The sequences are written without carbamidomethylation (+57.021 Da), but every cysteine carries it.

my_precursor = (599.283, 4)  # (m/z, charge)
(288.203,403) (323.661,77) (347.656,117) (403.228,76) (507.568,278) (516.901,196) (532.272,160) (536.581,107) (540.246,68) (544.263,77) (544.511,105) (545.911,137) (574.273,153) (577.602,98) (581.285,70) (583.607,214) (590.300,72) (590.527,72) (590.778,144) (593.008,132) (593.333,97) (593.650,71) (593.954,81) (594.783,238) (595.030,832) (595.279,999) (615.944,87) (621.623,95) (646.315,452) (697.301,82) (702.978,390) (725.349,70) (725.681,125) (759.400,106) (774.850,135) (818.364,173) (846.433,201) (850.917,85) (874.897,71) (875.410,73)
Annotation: 288.203 y2, 403.228 y3, 532.272 y4, 646.315 y5, 323.661 y5^2, 759.400 y6, 846.433 y7, 850.917 y14^2, 725.349 y18^3, 544.263 y18^4, 347.656 b6^2, 774.850 b13^2, 516.901 b13^3, 818.364 b14^2, 545.911 b14^3, 874.897 b15^2, 583.607 b15^3, 621.623 b16^3, 702.978 b18^3, 594.783 p-H2O^4, 595.030 p-NH3^4, 544.511 y18^4 isotope, 595.279 p-NH3^4 isotope, 725.681 y18^3 isotope
Candidates:
1. GYHQHAYDGKDYISLNEDLR | 90%
Modifications: none
Chemical formula: C105H152N30O35
Cleavages seen: 8 of 19

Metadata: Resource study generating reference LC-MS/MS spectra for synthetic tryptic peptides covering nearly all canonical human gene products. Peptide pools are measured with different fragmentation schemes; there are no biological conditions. Sample details: run type: standard. Fragmentation | HCD. Sample: chemically synthesised peptides.